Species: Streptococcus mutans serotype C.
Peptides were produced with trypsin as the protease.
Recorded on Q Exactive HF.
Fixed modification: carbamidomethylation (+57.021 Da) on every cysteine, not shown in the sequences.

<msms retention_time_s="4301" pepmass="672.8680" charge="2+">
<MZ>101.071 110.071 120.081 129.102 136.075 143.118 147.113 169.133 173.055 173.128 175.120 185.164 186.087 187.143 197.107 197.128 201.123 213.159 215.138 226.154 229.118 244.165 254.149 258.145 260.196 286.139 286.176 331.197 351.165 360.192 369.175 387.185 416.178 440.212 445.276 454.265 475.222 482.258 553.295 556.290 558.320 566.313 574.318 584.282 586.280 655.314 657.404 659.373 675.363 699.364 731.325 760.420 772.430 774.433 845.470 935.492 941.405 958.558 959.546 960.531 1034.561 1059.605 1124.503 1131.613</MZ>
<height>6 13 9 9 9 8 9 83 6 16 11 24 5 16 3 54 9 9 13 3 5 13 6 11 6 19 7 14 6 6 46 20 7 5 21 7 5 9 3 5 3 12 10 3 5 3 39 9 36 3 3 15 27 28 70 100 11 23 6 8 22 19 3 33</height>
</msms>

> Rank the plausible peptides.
{"DGLTIAVTEGQLK": "highly likely, 90%"}

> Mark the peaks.
101.071 imm Q | 129.102 y_1-18 | 147.113 y_1 | 173.055 b_2 | 258.145 a_3 | 260.196 y_2 | 286.139 b_3 | 286.176 TIA internal | 369.175 b_4-18 | 387.185 b_4 | 416.178 TEGQ internal | 445.276 y_4 | 482.258 b_5-18 | 553.295 b_6-18 | 574.318 y_5 | 675.363 y_6 | 774.433 y_7 | 845.470 y_8 | 958.558 y_9 | 1059.605 y_10
Probably co-isolated: LDFAHANDGISLTTQVSPK (3+), giving 229.118 b_2 | 244.165 y_2 | 331.197 y_3 | 558.320 y_5 | 584.282 b_5 | 655.314 b_6 | 659.373 y_6 | 760.420 y_7 | 941.405 b_9 | 960.531 y_9